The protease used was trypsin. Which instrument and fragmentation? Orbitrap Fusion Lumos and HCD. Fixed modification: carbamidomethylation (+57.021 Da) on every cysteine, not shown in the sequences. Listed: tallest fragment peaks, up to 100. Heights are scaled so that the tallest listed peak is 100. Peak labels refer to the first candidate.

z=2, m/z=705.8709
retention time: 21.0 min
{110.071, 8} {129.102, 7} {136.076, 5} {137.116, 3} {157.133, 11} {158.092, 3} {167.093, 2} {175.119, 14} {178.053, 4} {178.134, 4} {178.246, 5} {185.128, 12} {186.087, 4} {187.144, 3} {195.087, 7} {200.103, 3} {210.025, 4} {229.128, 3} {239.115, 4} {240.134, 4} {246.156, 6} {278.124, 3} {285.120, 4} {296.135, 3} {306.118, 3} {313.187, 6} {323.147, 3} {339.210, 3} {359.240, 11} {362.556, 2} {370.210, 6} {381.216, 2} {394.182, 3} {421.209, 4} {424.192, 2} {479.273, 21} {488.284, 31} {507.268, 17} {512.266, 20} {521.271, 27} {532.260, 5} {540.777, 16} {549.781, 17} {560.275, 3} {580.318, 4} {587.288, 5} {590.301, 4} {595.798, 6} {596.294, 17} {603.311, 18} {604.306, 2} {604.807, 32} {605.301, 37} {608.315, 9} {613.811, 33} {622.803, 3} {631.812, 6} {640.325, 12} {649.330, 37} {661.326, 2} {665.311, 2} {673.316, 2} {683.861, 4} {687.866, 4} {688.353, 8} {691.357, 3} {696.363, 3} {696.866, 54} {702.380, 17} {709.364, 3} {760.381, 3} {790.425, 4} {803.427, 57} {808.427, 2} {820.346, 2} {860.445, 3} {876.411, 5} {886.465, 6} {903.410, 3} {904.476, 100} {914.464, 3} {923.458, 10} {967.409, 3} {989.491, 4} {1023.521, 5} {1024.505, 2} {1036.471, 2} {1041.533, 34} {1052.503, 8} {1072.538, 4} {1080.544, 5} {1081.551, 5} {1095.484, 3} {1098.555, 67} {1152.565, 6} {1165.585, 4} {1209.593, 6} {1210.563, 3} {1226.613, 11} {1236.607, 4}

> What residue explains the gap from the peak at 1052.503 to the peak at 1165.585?
The spacing of 113.082 matches leucine or isoleucine (L/I), whose residue mass is 113.084.

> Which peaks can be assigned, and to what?
  175.119 y1 +R
  246.156 y2 +A
  359.240 y3 +L
  488.284 y4 +E
  603.311 y5 +D
  702.380 y6 +V
  803.427 y7 +T
  904.476 y8 +T
  1041.533 y9 +H
  521.271 y9²⁺
  1098.555 y10 +G
  549.781 y10²⁺
  1226.613 y11 +Q
  613.811 y11²⁺
  649.330 y12²⁺ +A
  185.128 b2 +LA
  313.187 b3 +Q
  370.210 b4 +G
  507.268 b5 +H
  608.315 b6 +T
  709.364 b7 +T
  808.427 b8 +V
  923.458 b9 +D
  1052.503 b10 +E
  1165.585 b11 +L
  158.092 y1-NH3
  229.128 y2-NH3
  886.465 y8-H2O
  1023.521 y9-H2O
  1024.505 y9-NH3
  512.266 y9-H2O²⁺
  1080.544 y10-H2O
  540.777 y10-H2O²⁺
  1209.593 y11-NH3
  604.807 y11-H2O²⁺
  605.301 y11-NH3²⁺
  640.325 y12-H2O²⁺
  590.301 b6-H2O
  691.357 b7-H2O
  790.425 b8-H2O
  157.133 a2
  479.273 a5
  580.318 a6
  696.866 prec-H2O²⁺
  167.093 internal GH-CO
  186.087 internal QG
  195.087 internal GH
  200.103 internal AQ
  239.115 internal HT
  278.124 internal GHT-H2O
  296.135 internal GHT
  323.147 internal QGH
  394.182 internal AQGH
  424.192 internal QGHT
  110.071 imm H
  1081.551 y10-H2O 13C

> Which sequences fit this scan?
* LAQGHTTVDELAR 99%

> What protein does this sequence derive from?
Plectin (PLEC, Q15149), residues 2809 to 2821.

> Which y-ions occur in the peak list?
y1, y2, y3, y4, y5, y6, y7, y8, y9, y10, y11 and y12.

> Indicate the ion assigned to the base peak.
At m/z 904.476 the ion is y8, which denotes the last 8 residues (TTVDELAR), charge 1+.